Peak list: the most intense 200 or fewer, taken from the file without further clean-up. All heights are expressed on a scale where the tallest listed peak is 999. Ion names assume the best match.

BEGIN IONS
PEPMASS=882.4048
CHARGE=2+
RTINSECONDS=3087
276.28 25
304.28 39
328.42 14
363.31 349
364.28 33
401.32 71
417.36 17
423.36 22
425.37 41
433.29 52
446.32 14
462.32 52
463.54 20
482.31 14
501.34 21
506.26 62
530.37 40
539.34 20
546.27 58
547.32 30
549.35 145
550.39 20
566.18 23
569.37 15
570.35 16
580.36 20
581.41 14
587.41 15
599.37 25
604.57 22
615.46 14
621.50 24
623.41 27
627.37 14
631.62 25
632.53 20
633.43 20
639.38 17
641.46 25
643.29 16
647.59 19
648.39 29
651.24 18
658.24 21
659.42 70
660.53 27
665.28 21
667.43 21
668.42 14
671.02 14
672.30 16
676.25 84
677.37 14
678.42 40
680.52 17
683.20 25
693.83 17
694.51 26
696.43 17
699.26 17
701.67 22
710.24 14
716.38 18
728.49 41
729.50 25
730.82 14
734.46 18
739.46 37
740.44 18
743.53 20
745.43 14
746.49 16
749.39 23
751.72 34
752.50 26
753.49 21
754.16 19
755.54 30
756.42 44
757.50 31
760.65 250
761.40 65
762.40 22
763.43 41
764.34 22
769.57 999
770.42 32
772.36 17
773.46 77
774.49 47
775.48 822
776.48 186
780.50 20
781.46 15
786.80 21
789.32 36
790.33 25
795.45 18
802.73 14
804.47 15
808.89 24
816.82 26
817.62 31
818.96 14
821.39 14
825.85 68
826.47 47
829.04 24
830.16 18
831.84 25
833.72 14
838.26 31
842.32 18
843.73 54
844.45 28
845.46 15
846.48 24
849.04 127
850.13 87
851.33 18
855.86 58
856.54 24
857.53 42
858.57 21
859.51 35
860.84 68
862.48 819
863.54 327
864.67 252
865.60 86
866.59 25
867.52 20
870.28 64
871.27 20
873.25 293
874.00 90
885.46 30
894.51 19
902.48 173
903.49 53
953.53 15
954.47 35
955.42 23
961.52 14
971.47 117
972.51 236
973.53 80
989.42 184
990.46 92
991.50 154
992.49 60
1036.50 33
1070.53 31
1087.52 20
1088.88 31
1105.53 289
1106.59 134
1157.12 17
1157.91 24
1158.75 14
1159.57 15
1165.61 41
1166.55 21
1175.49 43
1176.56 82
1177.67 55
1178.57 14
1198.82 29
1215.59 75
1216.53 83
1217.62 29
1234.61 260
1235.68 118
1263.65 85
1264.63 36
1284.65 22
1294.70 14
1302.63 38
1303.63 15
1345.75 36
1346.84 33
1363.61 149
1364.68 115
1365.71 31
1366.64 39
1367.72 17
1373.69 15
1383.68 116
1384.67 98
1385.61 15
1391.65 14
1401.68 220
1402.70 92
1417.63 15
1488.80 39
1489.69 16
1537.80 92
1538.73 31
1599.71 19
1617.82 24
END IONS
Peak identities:
m/z 276.28: y2
m/z 363.31: y3
m/z 462.32: y4
m/z 549.35: y5
m/z 678.42: y6
m/z 775.48: y7
m/z 862.48: y8
m/z 991.50: y9
m/z 1105.53: y10
m/z 1234.61: y11
m/z 1363.61: y12
m/z 1537.80: y13
m/z 769.57: y13 2+
m/z 401.32: b3
m/z 530.37: b4
m/z 659.42: b5
m/z 773.46: b6
m/z 902.48: b7
m/z 989.42: b8
m/z 1215.59: b10
m/z 1302.63: b11
m/z 1401.68: b12
m/z 1488.80: b13
m/z 1617.82: b14
m/z 844.45: y8-H2O
m/z 1216.53: y11-H2O
m/z 756.42: b6-NH3
m/z 885.46: b7-NH3
m/z 971.47: b8-H2O
m/z 972.51: b8-NH3
m/z 1284.65: b11-H2O
m/z 1383.68: b12-H2O
m/z 873.25: precursor-H2O 2+
m/z 364.28: y3 isotope
m/z 550.39: y5 isotope
m/z 660.53: b5 isotope
m/z 774.49: b6 isotope
m/z 776.48: y7 isotope
m/z 863.54: y8 isotope
m/z 903.49: b7 isotope
m/z 990.46: b8 isotope
m/z 992.49: y9 isotope
m/z 1106.59: y10 isotope
m/z 1235.68: y11 isotope
m/z 1303.63: b11 isotope
m/z 1364.68: y12 isotope
m/z 1402.70: b12 isotope
m/z 1489.69: b13 isotope
m/z 1538.73: y13 isotope
ID: ILC[Propionamide]EENESPESVSEK [fairly confident]
Cleavages seen: 13 of 14
Precursor neutral mass: 1762.795 Da
Residues whose order the peaks leave open: none

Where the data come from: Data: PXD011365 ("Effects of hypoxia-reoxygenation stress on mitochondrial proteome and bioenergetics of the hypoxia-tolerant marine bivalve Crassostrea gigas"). The biological material was derived from Magallana gigas. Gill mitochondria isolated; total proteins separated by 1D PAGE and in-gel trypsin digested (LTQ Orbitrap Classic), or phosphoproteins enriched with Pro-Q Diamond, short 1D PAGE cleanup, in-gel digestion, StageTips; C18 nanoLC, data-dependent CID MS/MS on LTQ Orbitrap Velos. Sample conditions: material: gill mitochondria; extract: phosphoprotein-enriched mitochondrial proteins. Enzymatic digestion was performed using trypsin. For these spectra the fragmentation method was CID. MS2 resolution: low (0.5 m/z tolerance).